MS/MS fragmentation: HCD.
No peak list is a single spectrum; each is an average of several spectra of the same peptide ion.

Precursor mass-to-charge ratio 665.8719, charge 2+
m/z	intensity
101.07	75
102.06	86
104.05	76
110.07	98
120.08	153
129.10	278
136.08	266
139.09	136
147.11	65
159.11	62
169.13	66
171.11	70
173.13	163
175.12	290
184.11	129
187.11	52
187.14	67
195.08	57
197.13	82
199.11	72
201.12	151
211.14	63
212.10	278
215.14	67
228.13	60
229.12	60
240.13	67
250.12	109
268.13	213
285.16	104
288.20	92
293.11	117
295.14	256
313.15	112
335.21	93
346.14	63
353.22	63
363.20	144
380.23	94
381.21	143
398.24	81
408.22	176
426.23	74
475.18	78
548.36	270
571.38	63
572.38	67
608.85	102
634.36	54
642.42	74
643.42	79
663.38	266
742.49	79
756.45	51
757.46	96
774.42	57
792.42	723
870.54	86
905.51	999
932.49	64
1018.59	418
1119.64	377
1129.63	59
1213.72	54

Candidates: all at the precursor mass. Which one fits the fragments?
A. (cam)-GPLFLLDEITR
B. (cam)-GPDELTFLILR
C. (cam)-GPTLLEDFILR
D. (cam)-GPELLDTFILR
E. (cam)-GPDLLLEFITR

Option C: (cam)-GPTLLEDFILR.

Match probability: 99%
Assigned peaks: 175.12 y1, 288.20 y2, 548.36 y4, 663.38 y5, 792.42 y6, 905.51 y7, 1018.59 y8, 1119.64 y9, 608.85 y10++, 212.10 b2, 313.15 b3, 426.23 b4, 774.42 y6-H2O, 295.14 b3-H2O, 408.22 b4-H2O, 184.11 a2, 285.16 a3, 398.24 a4, 171.11 internal-PT-CO, 187.14 internal-TL-CO, 197.13 internal-TL-H2O, 199.11 internal-PT, 215.14 internal-TL, 102.06 immonium E, 120.08 immonium F